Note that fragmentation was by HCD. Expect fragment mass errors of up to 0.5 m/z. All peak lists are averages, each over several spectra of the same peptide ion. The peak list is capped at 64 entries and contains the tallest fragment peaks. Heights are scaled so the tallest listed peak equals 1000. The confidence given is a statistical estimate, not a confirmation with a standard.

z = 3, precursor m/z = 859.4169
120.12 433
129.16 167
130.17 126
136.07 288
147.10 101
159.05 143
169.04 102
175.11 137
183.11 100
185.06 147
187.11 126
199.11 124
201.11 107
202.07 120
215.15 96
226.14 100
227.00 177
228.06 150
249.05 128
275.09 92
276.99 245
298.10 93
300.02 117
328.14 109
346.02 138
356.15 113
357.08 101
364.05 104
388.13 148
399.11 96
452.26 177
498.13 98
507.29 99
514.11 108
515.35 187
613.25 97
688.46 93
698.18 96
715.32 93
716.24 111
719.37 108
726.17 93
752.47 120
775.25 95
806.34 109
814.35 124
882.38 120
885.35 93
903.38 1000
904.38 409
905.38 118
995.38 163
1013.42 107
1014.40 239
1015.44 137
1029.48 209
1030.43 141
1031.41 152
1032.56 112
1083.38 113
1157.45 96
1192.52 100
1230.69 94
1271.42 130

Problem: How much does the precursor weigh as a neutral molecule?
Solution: It comes to 2575.229 Da, via (m/z − 1.00728) × 3.

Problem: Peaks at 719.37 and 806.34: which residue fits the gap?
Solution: The peaks are 86.97 apart, matching serine (S) with residue mass 87.03.

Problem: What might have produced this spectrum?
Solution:
1. SNPETGEVIGVFESVQPSDTDLGAK | high, 99%

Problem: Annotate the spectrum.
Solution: y1 (147.10); y3 (275.09); y4 (388.13); y7 (719.37); y8 (806.34); y9 (903.38); y9 2+ (452.26); y10 (1031.41); y17 2+ (882.38); b2 (202.07); b7 (715.32); b8 (814.35); b11 (1083.38); b12 (1230.69); y2-NH3 (201.11); y9-H2O (885.35); y10-H2O (1013.42); y10-NH3 (1014.40); b2-NH3 (185.06); b7-NH3 (698.18); immonium F (120.12); y9 isotope (904.38); y10-NH3 isotope (1015.44); y10 isotope (1032.56)